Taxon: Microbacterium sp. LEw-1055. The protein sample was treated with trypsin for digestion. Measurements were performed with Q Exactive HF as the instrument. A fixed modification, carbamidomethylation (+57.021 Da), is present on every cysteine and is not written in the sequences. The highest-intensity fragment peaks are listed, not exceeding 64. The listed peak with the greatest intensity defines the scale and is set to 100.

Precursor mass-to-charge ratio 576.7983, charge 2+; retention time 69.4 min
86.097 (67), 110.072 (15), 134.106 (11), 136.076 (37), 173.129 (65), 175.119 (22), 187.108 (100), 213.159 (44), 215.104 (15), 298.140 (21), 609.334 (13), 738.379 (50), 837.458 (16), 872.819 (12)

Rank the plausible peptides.
DVTVEGLTYR
Certainty: 0.99

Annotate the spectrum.
175.119 = y1, 609.334 = y5, 738.379 = y6, 837.458 = y7, 215.104 = b2, 298.140 = b3-H2O, 187.108 = a2, 86.097 = Imm-L/I, 136.076 = Imm-Y

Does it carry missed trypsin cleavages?
No.